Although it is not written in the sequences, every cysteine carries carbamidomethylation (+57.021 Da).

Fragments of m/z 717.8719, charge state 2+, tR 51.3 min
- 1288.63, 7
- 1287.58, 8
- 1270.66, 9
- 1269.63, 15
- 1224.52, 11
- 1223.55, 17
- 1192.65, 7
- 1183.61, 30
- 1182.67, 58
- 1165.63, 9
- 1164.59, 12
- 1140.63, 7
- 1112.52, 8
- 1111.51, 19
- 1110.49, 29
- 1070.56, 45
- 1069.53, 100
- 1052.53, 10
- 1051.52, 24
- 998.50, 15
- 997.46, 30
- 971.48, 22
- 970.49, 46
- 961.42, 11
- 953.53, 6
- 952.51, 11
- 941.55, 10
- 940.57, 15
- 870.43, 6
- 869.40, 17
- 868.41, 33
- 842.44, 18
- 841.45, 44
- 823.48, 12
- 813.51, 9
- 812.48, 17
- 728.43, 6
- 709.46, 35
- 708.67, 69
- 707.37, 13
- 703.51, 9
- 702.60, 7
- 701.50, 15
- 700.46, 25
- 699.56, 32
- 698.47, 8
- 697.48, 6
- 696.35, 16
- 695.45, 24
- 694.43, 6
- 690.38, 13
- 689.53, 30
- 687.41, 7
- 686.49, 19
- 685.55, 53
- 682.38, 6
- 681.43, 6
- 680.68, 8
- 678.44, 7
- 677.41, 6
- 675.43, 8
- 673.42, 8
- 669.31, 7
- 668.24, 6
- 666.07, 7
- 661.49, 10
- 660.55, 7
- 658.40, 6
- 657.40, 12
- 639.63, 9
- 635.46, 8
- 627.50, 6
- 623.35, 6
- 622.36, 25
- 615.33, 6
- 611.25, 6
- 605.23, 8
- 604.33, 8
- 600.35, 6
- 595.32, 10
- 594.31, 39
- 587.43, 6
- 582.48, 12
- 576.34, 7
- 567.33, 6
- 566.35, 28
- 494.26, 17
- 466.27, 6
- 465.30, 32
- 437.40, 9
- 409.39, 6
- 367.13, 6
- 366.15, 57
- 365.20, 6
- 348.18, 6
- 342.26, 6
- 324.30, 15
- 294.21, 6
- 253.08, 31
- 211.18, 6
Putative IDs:
1) EIEDKILEVLSM(ox), confident
Modifications: oxidation on M12 | Formula: C62H107N13O23S | Intensity explained: 46% | Backbone bonds with an ion: 8 of 11 | Neutral mass: 1433.729 Da | Peptide ends: one end was not made by the enzyme
Interpreted peaks: 253.08: y(2), 366.15: y(3), 465.30: y(4), 594.31: y(5), 707.37: y(6), 1192.65: y(10), 615.33: b(5), 728.43: b(6), 841.45: b(7), 970.49: b(8), 1069.53: b(9), 1182.67: b(10), 1269.63: b(11), 635.46: b(11) 2+, 348.18: y(3)-H2O, 576.34: y(5)-H2O, 823.48: b(7)-H2O, 952.51: b(8)-H2O, 1051.52: b(9)-H2O, 1164.59: b(10)-H2O, 587.43: a(5), 708.67: parent-H2O 2+, 367.13: y(3) isotope, 466.27: y(4) isotope, 595.32: y(5) isotope, 842.44: b(7) isotope, 971.48: b(8) isotope, 1070.56: b(9) isotope, 1183.61: b(10) isotope, 1270.66: b(11) isotope

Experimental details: The sample: run type: standard; material: synthetic tryptic peptide pool. The instrument was Orbitrap Fusion ETD, and the fragmentation method was CID. Low-resolution MS/MS; allow 0.5 m/z on fragment masses. Material: synthetic peptides.